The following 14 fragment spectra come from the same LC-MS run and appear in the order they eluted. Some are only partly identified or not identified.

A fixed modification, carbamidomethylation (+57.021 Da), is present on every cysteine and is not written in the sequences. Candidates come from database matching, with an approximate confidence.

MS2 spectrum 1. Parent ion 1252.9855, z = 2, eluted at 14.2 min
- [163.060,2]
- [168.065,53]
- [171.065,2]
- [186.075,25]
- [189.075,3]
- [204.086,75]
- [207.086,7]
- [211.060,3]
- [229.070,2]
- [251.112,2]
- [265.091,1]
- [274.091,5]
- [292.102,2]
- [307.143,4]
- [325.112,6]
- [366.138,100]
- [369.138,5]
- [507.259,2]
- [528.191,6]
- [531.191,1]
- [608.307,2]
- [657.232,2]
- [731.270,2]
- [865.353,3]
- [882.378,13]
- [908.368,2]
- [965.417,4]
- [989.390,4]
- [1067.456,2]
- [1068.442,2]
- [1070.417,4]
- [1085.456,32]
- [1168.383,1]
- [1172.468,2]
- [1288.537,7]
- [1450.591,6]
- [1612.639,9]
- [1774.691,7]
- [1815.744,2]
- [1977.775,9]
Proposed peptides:
1. CNTSLCK carrying about 1623 Da of N-glycan of unsettled composition - 0.90
Neutral mass: 2503.956 Da
Peak assignments: 168.065 = HexNAc-2H2O; 186.075 = HexNAc-H2O; 204.086 = HexNAc; 307.143 = y2; 366.138 = HexHexNAc; 507.259 = y4; 528.191 = Hex2HexNAc; 608.307 = y5; 882.378 = Y0; 1085.456 = Y1; 1288.537 = Y2; 1450.591 = Y3; 1612.639 = Y4; 1774.691 = Y5

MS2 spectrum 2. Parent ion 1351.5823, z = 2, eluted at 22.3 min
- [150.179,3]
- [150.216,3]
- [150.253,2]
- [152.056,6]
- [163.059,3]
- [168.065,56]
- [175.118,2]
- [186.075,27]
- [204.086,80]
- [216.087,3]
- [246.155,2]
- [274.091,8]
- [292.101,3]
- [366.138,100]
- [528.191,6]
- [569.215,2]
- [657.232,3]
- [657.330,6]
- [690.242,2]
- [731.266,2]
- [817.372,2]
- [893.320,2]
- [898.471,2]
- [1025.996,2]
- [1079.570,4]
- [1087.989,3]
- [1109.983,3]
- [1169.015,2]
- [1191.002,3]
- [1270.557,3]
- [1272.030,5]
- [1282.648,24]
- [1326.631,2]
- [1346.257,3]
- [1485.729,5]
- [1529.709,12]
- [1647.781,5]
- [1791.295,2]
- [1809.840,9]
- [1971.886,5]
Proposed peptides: no confident match
Neutral mass: 2701.150 Da

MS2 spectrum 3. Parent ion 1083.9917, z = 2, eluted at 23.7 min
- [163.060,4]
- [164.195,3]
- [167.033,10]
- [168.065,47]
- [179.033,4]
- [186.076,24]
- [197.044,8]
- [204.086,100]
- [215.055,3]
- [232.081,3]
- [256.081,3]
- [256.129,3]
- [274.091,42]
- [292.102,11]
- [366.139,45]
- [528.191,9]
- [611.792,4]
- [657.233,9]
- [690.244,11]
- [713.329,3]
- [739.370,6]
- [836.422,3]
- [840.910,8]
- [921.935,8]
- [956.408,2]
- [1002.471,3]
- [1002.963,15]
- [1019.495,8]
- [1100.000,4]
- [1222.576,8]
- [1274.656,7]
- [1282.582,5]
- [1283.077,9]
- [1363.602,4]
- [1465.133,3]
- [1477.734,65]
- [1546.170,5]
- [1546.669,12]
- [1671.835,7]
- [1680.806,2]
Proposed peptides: none found
Neutral mass: 2165.969 Da

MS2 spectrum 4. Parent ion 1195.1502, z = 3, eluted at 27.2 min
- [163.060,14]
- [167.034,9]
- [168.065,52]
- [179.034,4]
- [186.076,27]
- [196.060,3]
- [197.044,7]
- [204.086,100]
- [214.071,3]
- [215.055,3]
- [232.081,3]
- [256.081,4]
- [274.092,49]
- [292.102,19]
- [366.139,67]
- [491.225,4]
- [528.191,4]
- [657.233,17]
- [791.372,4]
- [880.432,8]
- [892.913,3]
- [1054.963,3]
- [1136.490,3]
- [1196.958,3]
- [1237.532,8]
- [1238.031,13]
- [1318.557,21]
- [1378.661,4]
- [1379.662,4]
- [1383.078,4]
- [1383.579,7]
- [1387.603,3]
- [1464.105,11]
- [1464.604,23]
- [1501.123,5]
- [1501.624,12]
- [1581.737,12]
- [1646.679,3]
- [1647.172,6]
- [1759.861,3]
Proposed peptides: unidentified
Neutral mass: 3582.429 Da

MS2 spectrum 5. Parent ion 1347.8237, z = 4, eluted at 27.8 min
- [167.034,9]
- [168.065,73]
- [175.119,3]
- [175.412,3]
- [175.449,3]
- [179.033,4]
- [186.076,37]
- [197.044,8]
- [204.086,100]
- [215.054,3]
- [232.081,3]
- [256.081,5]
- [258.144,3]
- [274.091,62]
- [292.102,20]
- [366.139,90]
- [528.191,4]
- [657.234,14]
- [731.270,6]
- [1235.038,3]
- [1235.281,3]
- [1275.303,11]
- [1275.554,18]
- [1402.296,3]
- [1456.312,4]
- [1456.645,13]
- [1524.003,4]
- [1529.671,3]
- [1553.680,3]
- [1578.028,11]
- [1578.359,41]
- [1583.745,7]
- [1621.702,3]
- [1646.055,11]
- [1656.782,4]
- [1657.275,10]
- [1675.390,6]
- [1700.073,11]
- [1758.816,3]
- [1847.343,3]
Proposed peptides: unidentified
Neutral mass: 5387.266 Da

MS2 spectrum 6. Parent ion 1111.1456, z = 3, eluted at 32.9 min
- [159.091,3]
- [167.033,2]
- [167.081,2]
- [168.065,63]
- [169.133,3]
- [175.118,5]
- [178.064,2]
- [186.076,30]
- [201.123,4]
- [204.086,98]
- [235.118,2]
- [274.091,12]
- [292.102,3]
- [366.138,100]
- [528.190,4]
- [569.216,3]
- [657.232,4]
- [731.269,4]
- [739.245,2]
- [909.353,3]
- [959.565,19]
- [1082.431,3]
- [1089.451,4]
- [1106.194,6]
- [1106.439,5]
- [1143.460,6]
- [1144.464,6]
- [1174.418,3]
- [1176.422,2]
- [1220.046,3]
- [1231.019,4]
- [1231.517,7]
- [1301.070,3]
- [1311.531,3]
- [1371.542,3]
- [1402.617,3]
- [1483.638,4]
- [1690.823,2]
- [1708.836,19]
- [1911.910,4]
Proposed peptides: unknown
Neutral mass: 3330.415 Da

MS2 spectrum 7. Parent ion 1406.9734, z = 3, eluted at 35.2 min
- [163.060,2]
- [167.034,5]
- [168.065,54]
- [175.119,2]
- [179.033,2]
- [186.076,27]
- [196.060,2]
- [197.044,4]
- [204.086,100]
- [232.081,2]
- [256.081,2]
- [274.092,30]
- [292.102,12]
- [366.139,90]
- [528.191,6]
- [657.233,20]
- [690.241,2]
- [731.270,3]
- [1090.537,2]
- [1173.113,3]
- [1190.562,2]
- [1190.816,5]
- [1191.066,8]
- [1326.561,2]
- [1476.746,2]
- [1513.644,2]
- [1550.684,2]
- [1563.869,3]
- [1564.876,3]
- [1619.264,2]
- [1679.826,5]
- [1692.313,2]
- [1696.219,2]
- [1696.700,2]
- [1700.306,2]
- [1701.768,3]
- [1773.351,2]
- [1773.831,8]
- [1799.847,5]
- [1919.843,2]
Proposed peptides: none found
Neutral mass: 4217.898 Da

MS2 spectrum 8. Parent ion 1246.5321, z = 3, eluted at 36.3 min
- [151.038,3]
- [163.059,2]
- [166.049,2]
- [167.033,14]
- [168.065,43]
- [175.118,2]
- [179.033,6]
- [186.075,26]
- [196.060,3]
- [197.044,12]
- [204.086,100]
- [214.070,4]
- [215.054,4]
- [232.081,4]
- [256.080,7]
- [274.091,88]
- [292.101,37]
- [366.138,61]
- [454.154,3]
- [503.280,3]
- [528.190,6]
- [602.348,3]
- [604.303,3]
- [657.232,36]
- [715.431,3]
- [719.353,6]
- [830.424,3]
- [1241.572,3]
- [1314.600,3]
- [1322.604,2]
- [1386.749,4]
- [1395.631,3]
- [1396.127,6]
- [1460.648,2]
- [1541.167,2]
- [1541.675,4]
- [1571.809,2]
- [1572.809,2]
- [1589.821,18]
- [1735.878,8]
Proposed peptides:
1. EVN(HexNAc4Hex5Fuc1NeuAc2)DTLLVNELK - 0.90
Neutral mass: 3736.574 Da
Peak assignments: 168.065 = HexNAc-2H2O; 186.075 = HexNAc-H2O; 204.086 = HexNAc; 274.091 = NeuAc-H2O; 292.101 = NeuAc; 366.138 = HexHexNAc; 503.280 = y4; 528.190 = Hex2HexNAc; 602.348 = y5; 657.232 = HexHexNAcNeuAc; 715.431 = y6; 1386.749 = Y0; 1589.821 = Y1; 1735.878 = Y1+Fuc

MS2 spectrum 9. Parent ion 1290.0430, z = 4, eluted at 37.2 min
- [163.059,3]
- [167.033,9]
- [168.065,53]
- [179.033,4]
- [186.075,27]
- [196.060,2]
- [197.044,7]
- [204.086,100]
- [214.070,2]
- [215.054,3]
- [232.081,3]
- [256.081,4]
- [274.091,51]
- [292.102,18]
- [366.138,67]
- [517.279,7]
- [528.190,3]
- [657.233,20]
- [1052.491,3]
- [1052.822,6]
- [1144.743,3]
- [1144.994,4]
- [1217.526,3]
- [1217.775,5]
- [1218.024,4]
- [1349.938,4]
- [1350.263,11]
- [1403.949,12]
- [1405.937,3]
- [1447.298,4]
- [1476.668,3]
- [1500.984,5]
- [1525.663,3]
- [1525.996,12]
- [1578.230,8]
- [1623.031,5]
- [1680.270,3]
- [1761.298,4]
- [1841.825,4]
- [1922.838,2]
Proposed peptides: not identified
Neutral mass: 5156.143 Da

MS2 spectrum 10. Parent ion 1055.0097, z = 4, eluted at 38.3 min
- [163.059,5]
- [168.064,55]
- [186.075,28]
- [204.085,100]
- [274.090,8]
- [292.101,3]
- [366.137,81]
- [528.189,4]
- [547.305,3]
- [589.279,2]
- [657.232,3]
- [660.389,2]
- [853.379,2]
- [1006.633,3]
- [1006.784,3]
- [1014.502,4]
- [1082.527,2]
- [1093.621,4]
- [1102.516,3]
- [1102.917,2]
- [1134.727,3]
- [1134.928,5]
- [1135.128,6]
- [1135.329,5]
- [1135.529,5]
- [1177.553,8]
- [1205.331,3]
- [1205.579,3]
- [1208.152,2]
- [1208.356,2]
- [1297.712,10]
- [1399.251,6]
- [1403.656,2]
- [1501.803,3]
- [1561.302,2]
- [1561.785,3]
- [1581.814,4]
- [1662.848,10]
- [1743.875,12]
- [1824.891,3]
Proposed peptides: unassigned
Neutral mass: 4216.010 Da

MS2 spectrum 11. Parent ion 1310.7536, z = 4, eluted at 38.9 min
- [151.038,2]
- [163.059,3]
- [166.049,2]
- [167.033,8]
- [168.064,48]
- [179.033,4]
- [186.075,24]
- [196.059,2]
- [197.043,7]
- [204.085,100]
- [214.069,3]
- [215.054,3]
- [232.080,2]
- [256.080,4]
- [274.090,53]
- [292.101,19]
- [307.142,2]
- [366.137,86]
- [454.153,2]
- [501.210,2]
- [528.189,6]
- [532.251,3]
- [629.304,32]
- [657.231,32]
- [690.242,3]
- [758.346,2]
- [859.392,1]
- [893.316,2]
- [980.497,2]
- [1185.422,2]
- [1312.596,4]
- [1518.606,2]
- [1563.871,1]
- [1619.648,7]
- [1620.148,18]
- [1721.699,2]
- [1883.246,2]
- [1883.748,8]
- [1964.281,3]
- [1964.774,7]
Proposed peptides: no reliable match
Neutral mass: 5238.985 Da

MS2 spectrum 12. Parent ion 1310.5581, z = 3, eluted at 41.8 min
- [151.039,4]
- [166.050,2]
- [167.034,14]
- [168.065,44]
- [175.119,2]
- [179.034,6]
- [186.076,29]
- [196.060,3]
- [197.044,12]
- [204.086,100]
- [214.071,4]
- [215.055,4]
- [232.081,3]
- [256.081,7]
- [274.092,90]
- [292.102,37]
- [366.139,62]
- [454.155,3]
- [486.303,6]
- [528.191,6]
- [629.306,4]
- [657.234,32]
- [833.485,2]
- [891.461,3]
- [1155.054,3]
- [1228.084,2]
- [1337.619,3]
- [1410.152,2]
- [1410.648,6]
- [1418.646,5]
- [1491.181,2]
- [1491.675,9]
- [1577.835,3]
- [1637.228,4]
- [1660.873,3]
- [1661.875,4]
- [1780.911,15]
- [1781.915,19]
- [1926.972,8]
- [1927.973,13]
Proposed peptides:
1. MIEN(HexNAc4Hex5Fuc1NeuAc2)GSLSFLPTLR via the M+1 peak - 0.90
Neutral mass: 3928.652 Da (M+1 peak)
Peak assignments: 168.065 = HexNAc-2H2O; 175.119 = y1; 186.076 = HexNAc-H2O; 204.086 = HexNAc; 274.092 = NeuAc-H2O; 292.102 = NeuAc; 366.139 = HexHexNAc; 486.303 = y4; 528.191 = Hex2HexNAc; 657.234 = HexHexNAcNeuAc; 833.485 = y7; 1577.835 = Y0; 1780.911 = Y1; 1781.915 = Y1+i; 1926.972 = Y1+Fuc; 1927.973 = Y1+Fuc+i

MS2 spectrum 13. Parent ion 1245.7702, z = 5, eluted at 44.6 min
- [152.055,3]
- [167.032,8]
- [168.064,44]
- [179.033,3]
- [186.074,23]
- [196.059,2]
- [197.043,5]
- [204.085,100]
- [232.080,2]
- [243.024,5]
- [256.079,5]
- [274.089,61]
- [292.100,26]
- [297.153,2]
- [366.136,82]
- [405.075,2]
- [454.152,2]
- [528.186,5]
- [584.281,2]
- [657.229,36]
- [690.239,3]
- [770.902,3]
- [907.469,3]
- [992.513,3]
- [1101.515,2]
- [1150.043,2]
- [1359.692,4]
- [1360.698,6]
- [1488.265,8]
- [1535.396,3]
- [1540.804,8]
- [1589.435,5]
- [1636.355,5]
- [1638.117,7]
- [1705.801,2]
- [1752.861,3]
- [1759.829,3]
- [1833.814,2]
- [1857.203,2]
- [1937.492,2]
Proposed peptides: unassigned
Neutral mass: 6223.815 Da

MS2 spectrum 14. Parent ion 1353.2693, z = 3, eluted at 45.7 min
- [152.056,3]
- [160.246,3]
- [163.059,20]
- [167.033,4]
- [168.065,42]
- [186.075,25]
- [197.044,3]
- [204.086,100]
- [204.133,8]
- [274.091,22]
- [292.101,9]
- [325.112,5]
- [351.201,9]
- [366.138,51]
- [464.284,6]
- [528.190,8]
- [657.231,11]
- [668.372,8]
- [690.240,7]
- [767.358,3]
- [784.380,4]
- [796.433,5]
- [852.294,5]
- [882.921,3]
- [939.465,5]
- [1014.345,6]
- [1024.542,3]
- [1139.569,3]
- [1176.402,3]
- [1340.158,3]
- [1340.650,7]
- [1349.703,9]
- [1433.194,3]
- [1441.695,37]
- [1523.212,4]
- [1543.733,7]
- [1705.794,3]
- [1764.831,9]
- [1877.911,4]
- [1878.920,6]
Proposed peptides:
1. GTEVNTTVIGENDPIDEVQGFLFGK carrying about 1378 Da of N-glycan of unsettled composition - 0.90
Neutral mass: 4056.786 Da
Peak assignments: 168.065 = HexNAc-2H2O; 186.075 = HexNAc-H2O; 204.086 = HexNAc; 204.133 = y2; 351.201 = y3; 366.138 = HexHexNAc; 464.284 = y4; 528.190 = Hex2HexNAc; 668.372 = y6; 784.380 = b8-18; 796.433 = y7; 882.921 = y16^2; 939.465 = y17^2; 1024.542 = y9; 1139.569 = y10; 1340.158 = Y0^2; 1340.650 = Y0^2+i; 1349.703 = y12; 1441.695 = Y1^2; 1764.831 = y16; 1877.911 = y17; 1878.920 = y17+i

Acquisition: The proteins underwent trypsin digestion. Fragmentation mode: HCD.